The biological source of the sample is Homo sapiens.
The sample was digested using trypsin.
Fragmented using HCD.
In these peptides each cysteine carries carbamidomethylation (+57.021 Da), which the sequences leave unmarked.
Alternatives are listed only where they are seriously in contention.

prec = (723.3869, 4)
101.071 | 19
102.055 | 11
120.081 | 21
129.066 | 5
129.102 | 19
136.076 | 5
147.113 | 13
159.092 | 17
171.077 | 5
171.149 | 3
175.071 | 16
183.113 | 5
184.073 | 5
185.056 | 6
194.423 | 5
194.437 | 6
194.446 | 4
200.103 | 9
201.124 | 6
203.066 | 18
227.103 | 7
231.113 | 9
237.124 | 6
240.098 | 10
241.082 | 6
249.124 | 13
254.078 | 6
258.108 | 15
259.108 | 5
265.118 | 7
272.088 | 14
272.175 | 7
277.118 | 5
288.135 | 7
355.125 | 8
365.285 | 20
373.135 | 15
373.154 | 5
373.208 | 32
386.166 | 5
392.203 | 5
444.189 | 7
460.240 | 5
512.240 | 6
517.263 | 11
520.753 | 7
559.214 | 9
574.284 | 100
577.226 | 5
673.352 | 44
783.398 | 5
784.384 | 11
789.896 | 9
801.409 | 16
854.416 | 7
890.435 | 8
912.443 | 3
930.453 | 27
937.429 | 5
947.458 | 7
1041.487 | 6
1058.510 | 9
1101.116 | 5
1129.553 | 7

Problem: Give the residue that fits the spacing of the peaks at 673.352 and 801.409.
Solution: The step is 128.057; glutamine (Q) has residue mass 128.059 and matches it.

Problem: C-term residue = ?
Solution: K, that is, lysine.

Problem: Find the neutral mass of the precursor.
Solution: Neutral mass = 4 × (m/z − 1.00728) = 2889.518 Da.

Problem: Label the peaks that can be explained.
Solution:
ion	m/z
y1	147.113
y3	373.208
y4	460.240
y5	517.263
y6	574.284
y7	673.352
y8	801.409
y9	930.453
y10	1058.510
y11	1129.553
y21++	1101.116
b2	203.066
b5	577.226
y1-H2O	129.102
y8-H2O	783.398
y8-NH3	784.384
y8-H2O++	392.203
y9-H2O	912.443
y10-NH3	1041.487
y10-H2O++	520.753
b2-H2O	185.056
b3-H2O	272.088
b4-H2O	373.135
b5-H2O	559.214
a2	175.071
internal LS-H2O	183.113
internal AQ	200.103
internal LS	201.124
internal PE	227.103
internal QE-H2O	240.098
internal QE	258.108
internal TW	288.135
internal QEQ	386.166
immonium Q	101.071
immonium E	102.055
immonium F	120.081
immonium W	159.092

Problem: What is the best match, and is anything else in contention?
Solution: DSSTWLTAFVLKVLSLAQEQVGGSPEK
Conf.: 99%